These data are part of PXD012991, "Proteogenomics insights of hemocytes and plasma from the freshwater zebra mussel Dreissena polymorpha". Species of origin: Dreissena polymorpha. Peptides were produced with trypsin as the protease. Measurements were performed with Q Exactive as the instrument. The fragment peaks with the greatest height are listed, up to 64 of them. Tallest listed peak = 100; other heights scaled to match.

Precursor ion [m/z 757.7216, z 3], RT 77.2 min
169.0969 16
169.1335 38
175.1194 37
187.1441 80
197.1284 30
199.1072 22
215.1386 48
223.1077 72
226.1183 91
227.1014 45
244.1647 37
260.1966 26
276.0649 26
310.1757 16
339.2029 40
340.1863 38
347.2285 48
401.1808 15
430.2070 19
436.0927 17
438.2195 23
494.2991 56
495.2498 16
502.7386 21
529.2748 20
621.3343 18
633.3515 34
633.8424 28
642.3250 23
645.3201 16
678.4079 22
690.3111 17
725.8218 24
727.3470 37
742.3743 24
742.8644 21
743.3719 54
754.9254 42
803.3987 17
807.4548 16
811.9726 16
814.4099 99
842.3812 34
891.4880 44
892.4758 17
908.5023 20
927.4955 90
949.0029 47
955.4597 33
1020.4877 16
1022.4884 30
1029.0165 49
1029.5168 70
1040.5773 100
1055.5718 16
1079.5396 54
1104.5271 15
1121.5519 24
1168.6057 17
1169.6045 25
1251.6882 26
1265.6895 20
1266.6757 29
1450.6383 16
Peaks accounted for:
- 260.1966: y2
- 347.2285: y3
- 494.2991: y4
- 678.4079: y6
- 807.4548: y7
- 908.5023: y8
- 1055.5718: y9
- 1251.6882: y11
- 754.9254: y13++
- 891.4880: y15++
- 949.0029: y16++
- 1029.0165: y17++
- 1079.5396: y18++
- 215.1386: b2
- 1020.4877: y17-NH3++
- 197.1284: b2-H2O
- 187.1441: a2
- 436.0927: C(cam)DC(cam) internal
- 645.3201: PVFTEA internal
- 1029.5168: y17++ isotope
Putative IDs:
1. ITC(cam)DC(cam)ITRPVFTEAIFSLK: 99%
Calculated mass: 2270.1439 Da
Mass error: -0.4 ppm
Matched intensity: 34%
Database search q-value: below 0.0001